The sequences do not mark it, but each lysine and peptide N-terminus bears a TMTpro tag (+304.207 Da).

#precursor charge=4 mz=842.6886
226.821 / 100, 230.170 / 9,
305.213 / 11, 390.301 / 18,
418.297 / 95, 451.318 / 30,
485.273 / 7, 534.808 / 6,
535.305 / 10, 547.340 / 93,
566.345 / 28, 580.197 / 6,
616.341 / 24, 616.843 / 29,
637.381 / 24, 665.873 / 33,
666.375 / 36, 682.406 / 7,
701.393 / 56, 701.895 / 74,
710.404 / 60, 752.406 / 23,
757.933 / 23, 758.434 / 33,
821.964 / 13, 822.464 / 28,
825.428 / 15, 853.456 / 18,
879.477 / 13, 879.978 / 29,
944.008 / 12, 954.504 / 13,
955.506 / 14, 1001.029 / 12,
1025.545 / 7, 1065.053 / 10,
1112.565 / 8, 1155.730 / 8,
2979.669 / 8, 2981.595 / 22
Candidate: IHREEVYVAIQDQNQQSATTDADK
Assignment confidence: almost certain
PTMs: only the fixed ones; Bond coverage: 17 of 23; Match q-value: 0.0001; From protein: Translational regulator CsrA (csrA, A0A1Z3NBQ1); Location: 42-65; Protein's organism: Bdellovibrio bacteriovorus; Residues the ladder does not order: H2-E5, Q13-Q16
Fragment assignments:
ion	m/z
y(1)	451.32
y(2)	566.35
y(3)	637.38
y(4)	752.41
y(5)	853.46
y(6)	954.50
y(7)	1025.55
y(8)	1112.57
b(1)	418.30
b(5)^2+	485.27
b(6)^2+	534.81
b(7)^2+	616.34
b(8)^2+	665.87
b(9)^2+	701.39
b(10)^2+	757.93
b(11)^2+	821.96
b(12)^2+	879.48
a(1)	390.30
tag ion	305.21
b(7)^2+ isotope	616.84
b(8)^2+ isotope	666.38
b(9)^2+ isotope	701.90
b(10)^2+ isotope	758.43
y(6) isotope	955.51

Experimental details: In terms of species, the sample is from Bdellovibrio bacteriovorus HD100. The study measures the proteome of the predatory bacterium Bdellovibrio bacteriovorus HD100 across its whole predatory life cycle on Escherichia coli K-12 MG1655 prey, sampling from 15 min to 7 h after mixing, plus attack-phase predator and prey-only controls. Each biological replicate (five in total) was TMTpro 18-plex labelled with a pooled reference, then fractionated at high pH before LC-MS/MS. Sample conditions: strain: HD100 and K-12 MG1655; material: cell pellet; genotype: wild type; medium: Ca/HEPES buffer. The protease used was trypsin. MS used: Orbitrap Fusion Lumos.